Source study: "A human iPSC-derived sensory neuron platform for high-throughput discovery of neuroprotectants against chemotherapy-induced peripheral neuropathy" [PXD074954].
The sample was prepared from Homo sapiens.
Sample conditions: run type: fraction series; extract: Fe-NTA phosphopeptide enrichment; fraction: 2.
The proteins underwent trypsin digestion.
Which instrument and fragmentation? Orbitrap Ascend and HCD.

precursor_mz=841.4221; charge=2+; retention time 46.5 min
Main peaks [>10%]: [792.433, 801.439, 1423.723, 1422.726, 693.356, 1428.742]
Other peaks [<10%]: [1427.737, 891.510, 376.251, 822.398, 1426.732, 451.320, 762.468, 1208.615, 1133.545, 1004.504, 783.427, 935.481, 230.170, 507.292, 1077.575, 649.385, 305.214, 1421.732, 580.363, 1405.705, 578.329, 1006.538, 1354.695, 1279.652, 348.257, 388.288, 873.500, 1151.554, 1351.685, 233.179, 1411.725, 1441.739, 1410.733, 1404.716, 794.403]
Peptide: (tmtpro)-AMADELS(ph)EK(tmtpro) (0.99)
Molecular formula: C56[13C]14H119N12[15N]4O26PS
Mass error: +0.3 ppm
Explained intensity: 66%
Bonds covered: 8 of 8
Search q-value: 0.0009
Protein: Caveolin-1 (CAV1, Q03135)
Order not fixed by the main ion series: none
Matched peaks:
305.214: tag ion
348.257: a1
376.251: b1
451.320: y1
507.292: b2
578.329: b3
580.363: y2
649.385: y3-H3PO4
693.356: b4
762.468: y4-H3PO4
792.433: precursor-H3PO4^2
794.403: a5
822.398: b5
891.510: y5-H3PO4
935.481: b6
1004.504: b7-H3PO4
1006.538: y6-H3PO4
1077.575: y7-H3PO4
1133.545: b8-H3PO4
1208.615: y8-H3PO4